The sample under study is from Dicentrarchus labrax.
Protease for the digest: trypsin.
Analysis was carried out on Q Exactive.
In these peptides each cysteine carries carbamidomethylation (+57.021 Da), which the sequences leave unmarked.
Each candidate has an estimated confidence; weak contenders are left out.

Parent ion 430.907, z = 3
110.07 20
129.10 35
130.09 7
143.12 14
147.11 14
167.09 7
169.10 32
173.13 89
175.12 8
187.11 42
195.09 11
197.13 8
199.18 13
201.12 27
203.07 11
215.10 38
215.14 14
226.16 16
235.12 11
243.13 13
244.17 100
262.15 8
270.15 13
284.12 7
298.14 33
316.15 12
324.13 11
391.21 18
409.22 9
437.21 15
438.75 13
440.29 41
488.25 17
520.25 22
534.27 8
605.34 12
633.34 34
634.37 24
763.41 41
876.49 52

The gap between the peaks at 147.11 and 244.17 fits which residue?
The two peaks differ by 97.06; this matches proline (P), residue mass 97.05.

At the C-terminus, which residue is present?
K = lysine.

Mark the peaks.
immonium H at 110.07; y1-18 at 129.10; y1-17 at 130.09; y1 at 147.11; GH-28 internal at 167.09; SI-28 internal at 173.13; a2 at 187.11; GH internal at 195.09; PV internal at 197.13; SI internal at 201.12; DS internal at 203.07; b2 at 215.10; LE-28 internal at 215.14; y2-18 at 226.16; HP internal at 235.12; LE internal at 243.13; y2 at 244.17; b3-18 at 284.12; DSI-18 internal at 298.14; DSI internal at 316.15; EGH internal at 324.13; GHPV internal at 391.21; LEGH internal at 437.21; y8^2 at 438.75; y4 at 440.29; y6 at 634.37; y7 at 763.41; y8 at 876.49

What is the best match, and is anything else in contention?
VDSILEGHPVPK
Reliability: confident

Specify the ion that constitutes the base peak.
Peak at m/z 244.17, assigned y2: the last 2 residues (PK), charge 1+.